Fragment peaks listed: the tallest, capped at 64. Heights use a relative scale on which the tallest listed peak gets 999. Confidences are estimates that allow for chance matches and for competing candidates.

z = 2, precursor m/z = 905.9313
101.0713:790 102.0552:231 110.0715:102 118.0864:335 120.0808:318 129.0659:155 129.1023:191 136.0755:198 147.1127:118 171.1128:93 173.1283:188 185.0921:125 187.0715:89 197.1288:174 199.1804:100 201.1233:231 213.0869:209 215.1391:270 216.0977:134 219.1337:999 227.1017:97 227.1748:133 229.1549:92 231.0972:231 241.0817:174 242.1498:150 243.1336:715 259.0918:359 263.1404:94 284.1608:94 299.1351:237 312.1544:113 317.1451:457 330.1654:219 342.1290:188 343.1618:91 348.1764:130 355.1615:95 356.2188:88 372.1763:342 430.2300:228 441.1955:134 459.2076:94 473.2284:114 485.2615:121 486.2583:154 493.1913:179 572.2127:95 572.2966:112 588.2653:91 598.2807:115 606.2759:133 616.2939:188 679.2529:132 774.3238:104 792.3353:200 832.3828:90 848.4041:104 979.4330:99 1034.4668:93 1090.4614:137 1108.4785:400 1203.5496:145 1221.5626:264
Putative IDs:
  TSQIGESFEEILEETV, 99%
Elemental formula: C78H123N17O32
Calculated mass: 1809.8520 Da
Precursor error: -2.2 ppm
Explained intensity: 52%
Source protein: Alpha-internexin (INA, Q16352)
Protein's organism: Homo sapiens
Neutral mass: 1809.848 Da
Order taken from the database: T1-Q3, G5-E6, S7-E9, L12-E13
Fragment annotation: 219.1337 = y2, 101.0713 = immonium Q, 317.1451 = b3, 1108.4785 = b10, 372.1763 = internal-EEI, 118.0864 = y1, 120.0808 = immonium F, 1221.5626 = b11, 299.1351 = b3-18, 102.0552 = immonium E, 201.1233 = y2-18, 430.2300 = b4, 330.1654 = y3-18, 616.2939 = b6, 493.1913 = internal-ESFE, 1203.5496 = b11-18, 1090.4614 = b10-18, 348.1764 = y3, 485.2615 = internal-EEIL, 598.2807 = b6-18, 572.2966 = y5-18, 979.4330 = b9, 459.2076 = y4-18, 832.3828 = b8-18, 356.2188 = internal-EIL

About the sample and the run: The sample was prepared from Homo sapiens. Conditions of this sample: material: brain; extract: sarkosyl-insoluble fraction; method: label-free LC-MS/MS, Q Exactive Plus. Digestion enzyme: trypsin. Fragmentation: HCD.